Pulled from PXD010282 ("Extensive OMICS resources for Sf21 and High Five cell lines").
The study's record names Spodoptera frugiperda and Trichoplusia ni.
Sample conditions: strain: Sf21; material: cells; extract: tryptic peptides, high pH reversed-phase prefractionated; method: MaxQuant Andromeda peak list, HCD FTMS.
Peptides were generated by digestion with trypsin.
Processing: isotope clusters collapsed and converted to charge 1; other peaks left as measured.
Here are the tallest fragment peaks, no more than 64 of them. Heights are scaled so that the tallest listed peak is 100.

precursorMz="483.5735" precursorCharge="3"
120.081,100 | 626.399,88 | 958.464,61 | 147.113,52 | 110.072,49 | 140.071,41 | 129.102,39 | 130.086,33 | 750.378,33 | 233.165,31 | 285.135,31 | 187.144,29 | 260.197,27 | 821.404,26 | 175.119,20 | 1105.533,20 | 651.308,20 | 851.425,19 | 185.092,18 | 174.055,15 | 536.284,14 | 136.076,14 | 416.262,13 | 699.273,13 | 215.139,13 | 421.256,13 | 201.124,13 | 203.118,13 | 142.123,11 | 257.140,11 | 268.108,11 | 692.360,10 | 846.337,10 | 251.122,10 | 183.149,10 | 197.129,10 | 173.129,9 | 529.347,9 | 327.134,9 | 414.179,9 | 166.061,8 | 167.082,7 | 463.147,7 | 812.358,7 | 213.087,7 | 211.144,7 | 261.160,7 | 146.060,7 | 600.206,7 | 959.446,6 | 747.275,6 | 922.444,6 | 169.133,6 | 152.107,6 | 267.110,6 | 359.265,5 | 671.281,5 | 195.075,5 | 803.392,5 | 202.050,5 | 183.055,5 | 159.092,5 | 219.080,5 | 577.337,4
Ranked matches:
#1 ETLFHEDW[+31.9898]VIK: 0.90
Modifications: dioxidation on W8 | Theoretical neutral mass: 1447.6983 Da | Precursor error: +0.2 ppm | Backbone bonds with an ion: 8 of 10 | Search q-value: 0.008 | Measured neutral mass: 1447.699 Da
Matched peaks: 147.113 y1; 260.197 y2; 359.265 y3; 577.337 y4; 692.360 y5; 821.404 y6; 958.464 y7; 1105.533 y8; 129.102 y1-18; 130.086 y1-17; 803.392 y6-18; 213.087 b2-18; 414.179 internal-FHE; 463.147 internal-EDW[+31.9898]; 600.206 internal-HEDW[+31.9898]; 110.072 Imm-H; 120.081 Imm-F; 159.092 Imm-W